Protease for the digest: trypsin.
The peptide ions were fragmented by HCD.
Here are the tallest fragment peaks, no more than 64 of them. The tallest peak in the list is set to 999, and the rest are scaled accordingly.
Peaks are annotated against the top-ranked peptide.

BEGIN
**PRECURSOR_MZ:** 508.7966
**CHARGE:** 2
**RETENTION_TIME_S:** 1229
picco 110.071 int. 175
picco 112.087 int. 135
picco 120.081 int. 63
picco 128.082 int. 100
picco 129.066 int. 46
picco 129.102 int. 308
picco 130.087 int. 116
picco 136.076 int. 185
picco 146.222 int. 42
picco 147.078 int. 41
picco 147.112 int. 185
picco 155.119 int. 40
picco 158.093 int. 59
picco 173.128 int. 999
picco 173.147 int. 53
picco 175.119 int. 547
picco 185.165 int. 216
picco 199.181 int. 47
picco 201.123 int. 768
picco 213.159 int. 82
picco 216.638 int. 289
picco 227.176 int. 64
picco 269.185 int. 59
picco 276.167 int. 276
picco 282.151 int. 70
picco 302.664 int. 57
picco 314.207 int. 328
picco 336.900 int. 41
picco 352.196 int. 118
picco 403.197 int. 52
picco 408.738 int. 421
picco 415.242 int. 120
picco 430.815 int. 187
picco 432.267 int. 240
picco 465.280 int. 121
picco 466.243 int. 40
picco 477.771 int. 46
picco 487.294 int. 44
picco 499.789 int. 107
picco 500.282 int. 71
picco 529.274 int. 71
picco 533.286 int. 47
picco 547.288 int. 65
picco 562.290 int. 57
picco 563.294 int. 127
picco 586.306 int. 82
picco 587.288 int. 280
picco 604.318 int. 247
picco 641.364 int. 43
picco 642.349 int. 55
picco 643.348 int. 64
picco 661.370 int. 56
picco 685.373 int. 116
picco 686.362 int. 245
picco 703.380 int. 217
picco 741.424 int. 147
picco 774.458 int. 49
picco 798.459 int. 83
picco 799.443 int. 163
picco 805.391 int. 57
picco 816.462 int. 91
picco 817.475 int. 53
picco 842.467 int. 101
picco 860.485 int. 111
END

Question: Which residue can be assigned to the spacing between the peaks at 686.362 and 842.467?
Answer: The gap amounts to 156.105; the matching residue is arginine (R) at residue mass 156.101.

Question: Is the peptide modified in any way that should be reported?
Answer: Negative.

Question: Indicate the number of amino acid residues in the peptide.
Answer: The peptide is 9 residues long.

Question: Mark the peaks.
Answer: immonium R-NH3 = 112.087; y1-NH3 = 158.093; a2 = 173.128; y1 = 175.119; internal LV-CO = 185.165; internal LL-CO = 199.181; b2 = 201.123; internal LV = 213.159; internal LL = 227.176; y5^2 = 302.664; b3 = 314.207; y6^2 = 352.196; y7^2 = 408.738; y3-NH3 = 415.242; y3 = 432.267; y8^2 = 465.280; precursor-H2O^2 = 499.789; precursor-NH3^2 = 500.282; y4-H2O = 529.274; y4 = 547.288; y5-H2O = 586.306; y5-NH3 = 587.288; y5 = 604.318; y6-H2O = 685.373; b7 = 686.362; y6 = 703.380; y7-H2O = 798.459; y7-NH3 = 799.443; y7 = 816.462; b8 = 842.467

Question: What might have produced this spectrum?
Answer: {"SLLVGDTRR": "99%"}